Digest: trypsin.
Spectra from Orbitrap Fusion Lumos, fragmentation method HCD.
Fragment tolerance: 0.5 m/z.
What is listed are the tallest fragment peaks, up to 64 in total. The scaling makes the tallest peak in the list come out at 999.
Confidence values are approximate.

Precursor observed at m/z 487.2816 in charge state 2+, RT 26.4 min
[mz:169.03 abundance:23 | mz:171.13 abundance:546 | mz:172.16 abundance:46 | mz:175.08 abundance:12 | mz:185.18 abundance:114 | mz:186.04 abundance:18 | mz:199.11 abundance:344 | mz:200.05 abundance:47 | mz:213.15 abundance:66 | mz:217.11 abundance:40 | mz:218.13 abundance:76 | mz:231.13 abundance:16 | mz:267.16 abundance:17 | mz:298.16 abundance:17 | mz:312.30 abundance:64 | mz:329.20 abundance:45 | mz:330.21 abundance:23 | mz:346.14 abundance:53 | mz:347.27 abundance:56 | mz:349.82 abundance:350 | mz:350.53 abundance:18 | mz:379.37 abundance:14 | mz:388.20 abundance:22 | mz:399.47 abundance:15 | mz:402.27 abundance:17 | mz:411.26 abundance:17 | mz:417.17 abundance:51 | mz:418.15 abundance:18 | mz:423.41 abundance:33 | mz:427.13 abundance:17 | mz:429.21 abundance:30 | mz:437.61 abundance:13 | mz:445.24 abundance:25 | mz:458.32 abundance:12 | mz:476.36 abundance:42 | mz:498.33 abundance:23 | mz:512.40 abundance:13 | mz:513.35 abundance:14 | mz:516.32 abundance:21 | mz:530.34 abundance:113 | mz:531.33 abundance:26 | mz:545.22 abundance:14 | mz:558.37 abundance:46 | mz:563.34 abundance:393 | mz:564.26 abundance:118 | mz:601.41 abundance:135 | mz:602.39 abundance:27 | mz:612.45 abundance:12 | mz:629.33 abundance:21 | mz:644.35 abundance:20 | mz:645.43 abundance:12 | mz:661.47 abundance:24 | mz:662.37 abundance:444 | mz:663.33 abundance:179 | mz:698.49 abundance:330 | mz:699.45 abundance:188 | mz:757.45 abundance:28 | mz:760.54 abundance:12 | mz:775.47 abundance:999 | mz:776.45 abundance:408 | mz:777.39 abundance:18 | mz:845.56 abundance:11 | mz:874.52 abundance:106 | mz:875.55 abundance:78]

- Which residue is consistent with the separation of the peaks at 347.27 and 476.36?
  The observed gap, 129.09, agrees with the residue mass of glutamate (E), 129.04.

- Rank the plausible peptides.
  VVIVSEEAK - very strong, 99%

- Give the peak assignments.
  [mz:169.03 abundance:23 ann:none | mz:171.13 abundance:546 ann:a2 | mz:172.16 abundance:46 ann:none | mz:175.08 abundance:12 ann:none | mz:185.18 abundance:114 ann:none | mz:186.04 abundance:18 ann:none | mz:199.11 abundance:344 ann:b2 | mz:200.05 abundance:47 ann:none | mz:213.15 abundance:66 ann:none | mz:217.11 abundance:40 ann:none | mz:218.13 abundance:76 ann:y2 | mz:231.13 abundance:16 ann:none | mz:267.16 abundance:17 ann:none | mz:298.16 abundance:17 ann:none | mz:312.30 abundance:64 ann:b3 | mz:329.20 abundance:45 ann:y3-H2O | mz:330.21 abundance:23 ann:none | mz:346.14 abundance:53 ann:none | mz:347.27 abundance:56 ann:y3 | mz:349.82 abundance:350 ann:none | mz:350.53 abundance:18 ann:none | mz:379.37 abundance:14 ann:none | mz:388.20 abundance:22 ann:none | mz:399.47 abundance:15 ann:none | mz:402.27 abundance:17 ann:none | mz:411.26 abundance:17 ann:none | mz:417.17 abundance:51 ann:none | mz:418.15 abundance:18 ann:none | mz:423.41 abundance:33 ann:none | mz:427.13 abundance:17 ann:none | mz:429.21 abundance:30 ann:none | mz:437.61 abundance:13 ann:none | mz:445.24 abundance:25 ann:none | mz:458.32 abundance:12 ann:none | mz:476.36 abundance:42 ann:y4 | mz:498.33 abundance:23 ann:b5 | mz:512.40 abundance:13 ann:none | mz:513.35 abundance:14 ann:none | mz:516.32 abundance:21 ann:none | mz:530.34 abundance:113 ann:none | mz:531.33 abundance:26 ann:none | mz:545.22 abundance:14 ann:none | mz:558.37 abundance:46 ann:none | mz:563.34 abundance:393 ann:y5 | mz:564.26 abundance:118 ann:y5 isotope | mz:601.41 abundance:135 ann:none | mz:602.39 abundance:27 ann:none | mz:612.45 abundance:12 ann:none | mz:629.33 abundance:21 ann:none | mz:644.35 abundance:20 ann:y6-H2O | mz:645.43 abundance:12 ann:none | mz:661.47 abundance:24 ann:none | mz:662.37 abundance:444 ann:y6 | mz:663.33 abundance:179 ann:y6 isotope | mz:698.49 abundance:330 ann:none | mz:699.45 abundance:188 ann:none | mz:757.45 abundance:28 ann:y7-H2O | mz:760.54 abundance:12 ann:none | mz:775.47 abundance:999 ann:y7 | mz:776.45 abundance:408 ann:y7 isotope | mz:777.39 abundance:18 ann:none | mz:845.56 abundance:11 ann:none | mz:874.52 abundance:106 ann:y8 | mz:875.55 abundance:78 ann:none]

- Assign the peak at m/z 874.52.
  Ion: y8. m/z: 874.52. Corresponds to the last 8 residues (VIVSEEAK), charge 1+.

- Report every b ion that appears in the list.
  b2, b3 and b5.

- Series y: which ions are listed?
  y2, y3, y4, y5, y6, y7 and y8.

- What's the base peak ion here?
  m/z 775.47 is due to y7, that is, the last 7 residues (IVSEEAK), charge 1+.